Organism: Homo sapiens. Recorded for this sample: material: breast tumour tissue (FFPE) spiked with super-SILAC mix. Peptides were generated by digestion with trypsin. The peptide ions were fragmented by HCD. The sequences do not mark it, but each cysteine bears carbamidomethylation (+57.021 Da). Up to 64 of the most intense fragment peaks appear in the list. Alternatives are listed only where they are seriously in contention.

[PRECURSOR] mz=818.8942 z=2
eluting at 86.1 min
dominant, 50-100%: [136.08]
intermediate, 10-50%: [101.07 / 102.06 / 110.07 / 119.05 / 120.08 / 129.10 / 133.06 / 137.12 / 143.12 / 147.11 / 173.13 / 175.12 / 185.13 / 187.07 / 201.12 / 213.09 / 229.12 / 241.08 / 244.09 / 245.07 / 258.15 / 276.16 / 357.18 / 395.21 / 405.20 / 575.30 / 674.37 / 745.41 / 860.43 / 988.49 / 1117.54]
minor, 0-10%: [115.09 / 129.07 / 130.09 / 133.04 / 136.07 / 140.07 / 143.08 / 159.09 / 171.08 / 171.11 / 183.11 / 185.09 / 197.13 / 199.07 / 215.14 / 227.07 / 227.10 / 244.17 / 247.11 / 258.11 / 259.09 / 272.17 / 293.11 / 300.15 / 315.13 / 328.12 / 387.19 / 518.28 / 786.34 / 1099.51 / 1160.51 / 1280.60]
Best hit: IDQYQ[+0.9840]GADAVGLEEK (secure, 99%)
Modifications: deamidation on Q5
Chemical formula: C70H109N17O28
Calculated mass: 1635.7628 Da
Share of listed intensity explained: 66%
Bond coverage: 12 of 14
Protein: Thioredoxin-like protein 1 (TXNL1, O43396)
Protein's organism: Homo sapiens
Observed mass: 1635.774 Da
Residues the ladder does not order: I1-D2, G6-A7
Fragment assignments:
101.07: Imm-Q
102.06: Imm-E
129.07: internal GA
129.10: y1-H2O
130.09: y1-NH3
136.08: Imm-Y
143.12: internal AV-CO
147.11: y1
171.11: internal AV
187.07: internal Q[+0.9840]G
201.12: a2
229.12: b2
241.08: internal EE-H2O
244.09: internal DQ
258.11: internal Q[+0.9840]GA
258.15: y2-H2O
259.09: internal EE
276.16: y2
293.11: internal YQ[+0.9840]
300.15: internal GLE
315.13: internal GADA
357.18: b3
387.19: y3-H2O
405.20: y3
518.28: y4
575.30: y5
674.37: y6
745.41: y7
860.43: y8
988.49: y10
1117.54: y11
1280.60: y12